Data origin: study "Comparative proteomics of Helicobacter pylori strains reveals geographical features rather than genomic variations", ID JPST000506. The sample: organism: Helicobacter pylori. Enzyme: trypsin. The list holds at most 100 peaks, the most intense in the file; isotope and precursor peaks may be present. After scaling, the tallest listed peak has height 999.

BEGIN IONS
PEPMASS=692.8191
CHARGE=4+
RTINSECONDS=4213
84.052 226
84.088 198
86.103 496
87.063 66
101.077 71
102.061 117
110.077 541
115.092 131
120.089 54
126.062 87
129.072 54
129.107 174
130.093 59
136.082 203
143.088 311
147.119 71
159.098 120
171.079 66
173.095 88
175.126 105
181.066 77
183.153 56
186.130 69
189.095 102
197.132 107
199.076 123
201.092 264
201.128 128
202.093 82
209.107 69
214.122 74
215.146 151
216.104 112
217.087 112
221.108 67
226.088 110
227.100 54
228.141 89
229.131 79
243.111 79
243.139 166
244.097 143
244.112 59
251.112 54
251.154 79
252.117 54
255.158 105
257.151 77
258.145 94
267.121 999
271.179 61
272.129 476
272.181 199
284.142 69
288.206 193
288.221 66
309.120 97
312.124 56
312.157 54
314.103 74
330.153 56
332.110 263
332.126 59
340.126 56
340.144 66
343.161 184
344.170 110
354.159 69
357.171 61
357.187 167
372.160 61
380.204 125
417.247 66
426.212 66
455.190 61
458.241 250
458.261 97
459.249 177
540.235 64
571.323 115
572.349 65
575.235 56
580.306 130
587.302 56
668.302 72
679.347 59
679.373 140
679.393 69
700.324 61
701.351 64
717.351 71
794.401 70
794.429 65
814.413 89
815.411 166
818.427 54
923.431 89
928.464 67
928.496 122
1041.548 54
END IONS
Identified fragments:
m/z 199.076: b2-H2O
m/z 217.087: b2
m/z 271.179: y2-NH3
m/z 288.206: y2
m/z 417.247: y3
m/z 575.235: b9-H2O++
m/z 580.306: y4
m/z 679.373: y5
m/z 700.324: b11-H2O++
m/z 794.401: y6
m/z 923.431: y7
Candidate sequences:
#1 ESQDYM[Oxidation]HFLLHNEGKEDVYEIR (strong, 90%)
Modified residues: oxidation on M6
Molecular formula: C121H178N32O41S
Error: -2.7 ppm
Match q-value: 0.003
Protein: Fumarate reductase flavoprotein subunit (frdA, O06913)